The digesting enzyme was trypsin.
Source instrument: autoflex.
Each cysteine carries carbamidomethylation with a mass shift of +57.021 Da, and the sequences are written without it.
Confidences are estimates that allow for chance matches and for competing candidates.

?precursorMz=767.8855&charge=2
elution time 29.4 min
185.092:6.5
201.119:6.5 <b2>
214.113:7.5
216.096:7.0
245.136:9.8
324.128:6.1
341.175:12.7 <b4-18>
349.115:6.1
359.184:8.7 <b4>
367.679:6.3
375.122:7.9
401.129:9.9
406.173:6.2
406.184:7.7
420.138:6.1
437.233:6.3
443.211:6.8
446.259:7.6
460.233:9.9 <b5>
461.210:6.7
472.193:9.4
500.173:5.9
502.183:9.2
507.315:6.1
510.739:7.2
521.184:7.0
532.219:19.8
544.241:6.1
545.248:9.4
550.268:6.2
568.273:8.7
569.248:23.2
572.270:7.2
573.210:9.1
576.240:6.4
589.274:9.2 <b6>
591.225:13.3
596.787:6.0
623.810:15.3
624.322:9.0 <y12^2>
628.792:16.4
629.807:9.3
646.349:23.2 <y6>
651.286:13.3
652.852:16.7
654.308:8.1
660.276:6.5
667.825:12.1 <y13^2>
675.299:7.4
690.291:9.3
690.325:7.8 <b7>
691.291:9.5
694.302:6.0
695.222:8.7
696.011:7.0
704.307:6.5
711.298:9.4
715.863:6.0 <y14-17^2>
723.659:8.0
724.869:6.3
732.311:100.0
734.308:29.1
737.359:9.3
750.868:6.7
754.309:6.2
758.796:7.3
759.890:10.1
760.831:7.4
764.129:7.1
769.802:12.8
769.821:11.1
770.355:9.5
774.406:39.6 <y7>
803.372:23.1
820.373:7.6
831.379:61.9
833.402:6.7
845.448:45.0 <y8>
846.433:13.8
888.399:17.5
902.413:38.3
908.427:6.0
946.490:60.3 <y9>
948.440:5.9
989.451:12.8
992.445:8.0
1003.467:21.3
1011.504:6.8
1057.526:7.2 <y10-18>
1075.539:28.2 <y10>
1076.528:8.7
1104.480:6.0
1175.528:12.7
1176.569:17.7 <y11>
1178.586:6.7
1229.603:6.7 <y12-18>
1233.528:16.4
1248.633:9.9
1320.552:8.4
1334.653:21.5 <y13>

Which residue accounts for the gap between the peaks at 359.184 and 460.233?
A gap of 101.049 fits threonine (T), residue mass 101.048.

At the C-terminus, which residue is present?
Arginine, symbol R.

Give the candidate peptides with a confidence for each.
1. SISATETAQEATLGR, probability 0.99